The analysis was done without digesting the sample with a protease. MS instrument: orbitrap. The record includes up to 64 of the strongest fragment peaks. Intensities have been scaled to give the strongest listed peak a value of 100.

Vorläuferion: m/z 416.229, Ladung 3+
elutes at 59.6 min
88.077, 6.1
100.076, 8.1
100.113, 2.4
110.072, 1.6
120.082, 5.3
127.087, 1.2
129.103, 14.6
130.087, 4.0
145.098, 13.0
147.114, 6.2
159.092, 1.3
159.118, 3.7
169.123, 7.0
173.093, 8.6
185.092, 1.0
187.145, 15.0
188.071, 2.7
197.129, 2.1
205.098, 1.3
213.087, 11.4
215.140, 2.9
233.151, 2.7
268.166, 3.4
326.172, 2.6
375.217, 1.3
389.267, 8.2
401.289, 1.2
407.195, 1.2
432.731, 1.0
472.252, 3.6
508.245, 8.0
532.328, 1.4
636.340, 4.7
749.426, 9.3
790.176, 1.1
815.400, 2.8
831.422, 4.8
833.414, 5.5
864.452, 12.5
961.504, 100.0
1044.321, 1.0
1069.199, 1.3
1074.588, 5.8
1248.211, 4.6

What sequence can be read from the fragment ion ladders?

Neutral mass 1245.665 Da (precursor m/z 416.229, 3+).

y series, C-terminal end first, starting from the mass of water plus a proton (19.018):
y1 147.114: +128.096 = K
y3 407.195: +260.081 = possibly E + M
y4 508.245: +101.050 = T
y5 636.340: +128.095 = K
y6 749.426: +113.086 = L/I
y7 864.452: +115.026 = D
y8 961.504: +97.052 = P
y9 1074.588: +113.084 = L/I
Difference between MH+ and the last y ion: 172.08 = possibly A + T

Combined: <gap 172.08>LPDLKT<gap 260.081>K. These steps give only the mass of each gap. L = Leu or Ile.

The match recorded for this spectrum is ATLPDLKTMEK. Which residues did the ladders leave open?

172.08 = AT (calculated 172.085)
260.081 = ME (calculated 260.083)
Peptide mass: 1245.664 Da (calculated).

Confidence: 99%
Peak identities:
ion	m/z
y8	961.504
internal TL-CO	187.145
y1-H2O	129.103
a2	145.098
y7	864.452
internal PD	213.087
y6	749.426
b2	173.093
y4	508.245
y1	147.114
y9	1074.588
y5	636.340
y1-NH3	130.087
y8-H2O²⁺	472.252
b3-H2O	268.166
internal TL	215.140
internal LPD	326.172
internal TL-H2O	197.129
y6²⁺	375.217
y3	407.195
internal PD-CO	185.092
y7²⁺	432.731